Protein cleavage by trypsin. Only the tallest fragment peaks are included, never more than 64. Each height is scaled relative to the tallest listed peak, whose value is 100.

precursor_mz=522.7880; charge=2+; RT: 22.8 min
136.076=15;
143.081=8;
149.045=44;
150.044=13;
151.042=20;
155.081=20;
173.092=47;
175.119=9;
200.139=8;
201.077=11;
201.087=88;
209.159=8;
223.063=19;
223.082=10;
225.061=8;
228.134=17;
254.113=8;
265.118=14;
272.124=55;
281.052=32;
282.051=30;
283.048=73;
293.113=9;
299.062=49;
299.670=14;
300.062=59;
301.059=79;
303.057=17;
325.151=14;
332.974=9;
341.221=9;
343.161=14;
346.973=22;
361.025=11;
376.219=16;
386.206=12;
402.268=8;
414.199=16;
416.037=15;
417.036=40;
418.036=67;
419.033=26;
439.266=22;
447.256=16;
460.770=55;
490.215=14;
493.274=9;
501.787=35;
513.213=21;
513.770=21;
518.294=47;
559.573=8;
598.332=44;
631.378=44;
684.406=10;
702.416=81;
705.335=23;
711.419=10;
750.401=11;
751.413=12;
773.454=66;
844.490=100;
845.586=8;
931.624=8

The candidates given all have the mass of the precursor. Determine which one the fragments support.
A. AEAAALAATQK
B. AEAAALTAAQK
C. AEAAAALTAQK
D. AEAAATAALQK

A, i.e. AEAAALAATQK. Per candidate, the matched b and y ions number 11 for A, 9 for B, 9 for C and 8 for D.

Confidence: confident, 99%
Peak assignments:
* 173.092 = a2
* 201.087 = b2
* 254.113 = b3-H2O
* 272.124 = b3
* 325.151 = b4-H2O
* 343.161 = b4
* 376.219 = y3
* 386.206 = a5
* 414.199 = b5
* 447.256 = y4
* 518.294 = y5
* 631.378 = y6
* 684.406 = y7-H2O
* 702.416 = y7
* 773.454 = y8
* 844.490 = y9